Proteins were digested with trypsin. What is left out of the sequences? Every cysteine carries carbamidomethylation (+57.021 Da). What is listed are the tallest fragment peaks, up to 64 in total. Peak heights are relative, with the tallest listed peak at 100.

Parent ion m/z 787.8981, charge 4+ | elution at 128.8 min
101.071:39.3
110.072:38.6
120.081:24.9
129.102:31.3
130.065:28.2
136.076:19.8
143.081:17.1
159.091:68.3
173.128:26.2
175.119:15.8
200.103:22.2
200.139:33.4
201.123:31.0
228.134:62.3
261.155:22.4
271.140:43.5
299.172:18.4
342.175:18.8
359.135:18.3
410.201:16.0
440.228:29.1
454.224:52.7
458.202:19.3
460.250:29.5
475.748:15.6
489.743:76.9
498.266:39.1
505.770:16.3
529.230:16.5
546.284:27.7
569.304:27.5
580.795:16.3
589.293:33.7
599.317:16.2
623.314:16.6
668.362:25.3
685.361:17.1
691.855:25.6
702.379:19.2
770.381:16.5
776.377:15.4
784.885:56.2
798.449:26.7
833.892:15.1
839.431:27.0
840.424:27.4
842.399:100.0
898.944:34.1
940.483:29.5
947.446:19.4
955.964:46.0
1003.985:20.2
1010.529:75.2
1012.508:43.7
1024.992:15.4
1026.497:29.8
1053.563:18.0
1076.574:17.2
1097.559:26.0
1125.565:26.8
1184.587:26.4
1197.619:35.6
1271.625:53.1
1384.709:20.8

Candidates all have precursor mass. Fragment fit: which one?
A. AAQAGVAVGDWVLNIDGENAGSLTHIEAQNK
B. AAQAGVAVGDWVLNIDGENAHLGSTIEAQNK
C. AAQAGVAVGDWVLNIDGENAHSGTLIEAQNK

Chosen: A (AAQAGVAVGDWVLNIDGENAGSLTHIEAQNK). Match counts for b and y ions: 24 for A, 22 for B and 22 for C.

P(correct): 0.99
Interpreted peaks: {"261.16": "y2+", "460.25": "y4+", "589.29": "y5+", "702.38": "y6+", "839.43": "y7+", "940.48": "y8+", "1053.56": "y9+", "1197.62": "y11+", "599.32": "y11++", "691.86": "y13++", "784.89": "y15++", "842.40": "y16++", "898.94": "y17++", "955.96": "y18++", "1012.51": "y19++", "770.38": "y21+++", "143.08": "b2+", "271.14": "b3+", "342.18": "b4+", "498.27": "b6+", "569.30": "b7+", "840.42": "b10+", "1026.50": "b11+", "1125.57": "b12+", "129.10": "y1-H2O+", "776.38": "y15-NH3++", "833.89": "y16-NH3++", "947.45": "y18-NH3++", "1003.99": "y19-NH3++", "1271.63": "b26-H2O++", "200.10": "int AQ", "200.14": "int LN-CO", "228.13": "int LN", "299.17": "int AGVA", "359.14": "int GDW", "458.20": "int VGDW", "101.07": "immonium Q", "110.07": "immonium H", "159.09": "immonium W"}
Further peaks fit a co-eluting peptide: SLLHGDFHALSSSPDLFSYIR, 3+, precursor 788.07. Ions: y1+ 175.12, b2+ 201.12, b6+ 623.31, y5+ 685.36, y6+ 798.45, y8+ 1010.53, y9+ 1097.56, y10+ 1184.59, y12+ 1384.71